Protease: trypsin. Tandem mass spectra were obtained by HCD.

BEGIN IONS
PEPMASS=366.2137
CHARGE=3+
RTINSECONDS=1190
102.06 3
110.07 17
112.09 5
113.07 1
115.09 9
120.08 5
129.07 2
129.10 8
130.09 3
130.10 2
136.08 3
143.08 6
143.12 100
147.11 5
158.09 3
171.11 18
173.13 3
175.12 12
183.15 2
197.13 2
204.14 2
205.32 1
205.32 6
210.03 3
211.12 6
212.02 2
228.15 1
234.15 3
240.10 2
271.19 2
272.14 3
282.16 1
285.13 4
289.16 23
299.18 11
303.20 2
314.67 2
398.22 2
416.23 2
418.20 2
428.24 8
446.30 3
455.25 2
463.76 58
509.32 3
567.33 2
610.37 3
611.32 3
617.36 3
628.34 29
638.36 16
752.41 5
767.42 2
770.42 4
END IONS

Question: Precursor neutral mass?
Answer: 1095.619 Da, obtained as 3 × (m/z − 1.00728).

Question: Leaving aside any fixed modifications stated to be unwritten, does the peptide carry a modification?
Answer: No.

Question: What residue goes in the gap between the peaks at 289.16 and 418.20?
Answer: Difference 129.04, in line with glutamate (E) (residue mass 129.04).

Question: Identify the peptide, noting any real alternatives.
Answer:
* GLAARPLENR, 0.99

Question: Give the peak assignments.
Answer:
102.06,immonium E
112.09,immonium R-NH3
115.09,internal AA-CO
143.08,internal AA
143.12,a_2+
158.09,y_1-NH3+
171.11,b_2+
175.12,y_1+
228.15,internal AR
272.14,y_2-NH3+
289.16,y_2+
299.18,internal AAR
314.67,y_5++
418.20,y_3+
428.24,y_7++
455.25,y_8-NH3++
463.76,y_8++
611.32,y_5-NH3+
628.34,y_5+
767.42,y_6-NH3+

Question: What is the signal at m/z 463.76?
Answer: The signal at m/z 463.76 corresponds to y_8++, namely the last 8 residues (AARPLENR), charge 2+.

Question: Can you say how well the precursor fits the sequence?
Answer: A theoretical m/z of 366.2122 puts the error at +4.0 ppm.

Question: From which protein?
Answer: Smoothelin (SMTN, P53814), residues 420 to 429.